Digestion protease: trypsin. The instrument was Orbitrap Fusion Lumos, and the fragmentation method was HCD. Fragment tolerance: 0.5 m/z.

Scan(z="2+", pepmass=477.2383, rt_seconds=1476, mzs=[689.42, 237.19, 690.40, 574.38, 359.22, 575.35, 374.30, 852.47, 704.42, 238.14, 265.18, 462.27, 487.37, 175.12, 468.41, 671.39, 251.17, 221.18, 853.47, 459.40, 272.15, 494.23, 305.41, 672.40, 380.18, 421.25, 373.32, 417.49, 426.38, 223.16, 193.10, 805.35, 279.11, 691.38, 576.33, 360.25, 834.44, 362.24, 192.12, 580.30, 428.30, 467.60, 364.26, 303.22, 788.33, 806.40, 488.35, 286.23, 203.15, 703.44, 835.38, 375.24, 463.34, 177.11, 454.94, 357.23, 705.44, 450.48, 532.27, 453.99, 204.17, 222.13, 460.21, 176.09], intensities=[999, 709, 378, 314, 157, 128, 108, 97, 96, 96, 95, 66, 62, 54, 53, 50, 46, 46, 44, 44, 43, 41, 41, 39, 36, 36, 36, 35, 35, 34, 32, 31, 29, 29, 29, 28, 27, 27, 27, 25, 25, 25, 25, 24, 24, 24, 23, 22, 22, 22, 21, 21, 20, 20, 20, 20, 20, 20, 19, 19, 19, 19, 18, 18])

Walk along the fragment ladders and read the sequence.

For the precursor at m/z 477.2383 in charge state 2+, the neutral mass is 952.462 Da.

Starting from water plus a proton (19.018), the y series reads from the C-terminus:
y1 175.12: +156.10 = R
y2 303.22: +128.10 = K/Q
y3 374.30: +71.08 = A
y4 487.37: +113.07 = L/I
y5 574.38: +87.01 = S
y6 689.42: +115.04 = D
y7 852.47: +163.05 = Y
Step from the final y ion to the whole peptide (MH+): 101.00 = T

The b-ion series, read from the N-terminus, with a start of 1.007 (one proton):
b2 265.18: +264.17 = possibly T + Y (order not shown)
b3 380.18: +115.00 = D
b5 580.30: +200.12 = possibly A + E, or C + P, or L/I + S, or T + V (order not shown)
Mass difference, last b ion to MH+ minus H2O: 355.16 = residues not identified by this step

The match is TYDSLAQR (calculated mass 952.461 Da). The steps do not tell L from I or K from Q, so the letters chosen there are not shown by the ladders.

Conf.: 99%
Peak identities: 175.12 (y1); 237.19 (a2); 265.18 (b2); 286.23 (y2-17); 303.22 (y2); 362.24 (b3-18); 374.30 (y3); 375.24 (y3 isotope); 380.18 (b3); 487.37 (y4); 488.35 (y4 isotope); 574.38 (y5); 575.35 (y5 isotope); 580.30 (b5); 671.39 (y6-18); 689.42 (y6); 690.40 (y6 isotope); 834.44 (y7-18); 852.47 (y7); 853.47 (y7 isotope)